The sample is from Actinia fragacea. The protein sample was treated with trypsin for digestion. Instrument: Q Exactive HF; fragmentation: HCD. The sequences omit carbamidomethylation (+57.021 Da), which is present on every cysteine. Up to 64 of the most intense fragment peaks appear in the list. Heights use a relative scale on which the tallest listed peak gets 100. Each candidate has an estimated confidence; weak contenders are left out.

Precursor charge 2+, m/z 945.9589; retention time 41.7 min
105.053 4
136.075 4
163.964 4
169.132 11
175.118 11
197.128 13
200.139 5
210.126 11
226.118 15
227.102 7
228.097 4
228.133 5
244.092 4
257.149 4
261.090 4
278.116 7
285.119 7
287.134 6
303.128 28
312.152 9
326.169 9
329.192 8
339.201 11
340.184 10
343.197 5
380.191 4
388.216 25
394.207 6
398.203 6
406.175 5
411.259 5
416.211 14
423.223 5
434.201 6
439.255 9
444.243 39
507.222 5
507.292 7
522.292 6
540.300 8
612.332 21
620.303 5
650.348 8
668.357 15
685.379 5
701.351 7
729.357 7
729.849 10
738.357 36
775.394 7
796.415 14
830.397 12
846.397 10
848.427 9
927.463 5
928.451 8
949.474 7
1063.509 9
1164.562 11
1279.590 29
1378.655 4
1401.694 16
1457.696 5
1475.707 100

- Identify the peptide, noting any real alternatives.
  TSGGIPVDTNTSTMTVGPR (99%)

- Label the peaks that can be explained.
  169.132 is int(PV-CO), 175.118 is y1, 197.128 is int(PV), 228.097 is b3-H2O, 228.133 is int(GGI), 285.119 is b4-H2O, 303.128 is b4, 312.152 is int(PVD), 329.192 is y3, 388.216 is a5, 398.203 is b5-H2O, 416.211 is b5, 612.332 is b7, 729.357 is y14-H2O 2+, 729.849 is y14-NH3 2+, 738.357 is y14 2+, 848.427 is y8, 949.474 is y9, 1063.509 is y10, 1164.562 is y11, 1279.590 is y12, 1378.655 is y13, 1457.696 is y14-H2O, 1475.707 is y14

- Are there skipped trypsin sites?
  Missed sites: 0.

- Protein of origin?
  Catalase (LOC116300772, A0A6P8IFP3, Actinia tenebrosa), residues 26 to 44.

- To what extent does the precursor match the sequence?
  Against the calculated m/z of 945.9649, the error is -6.4 ppm.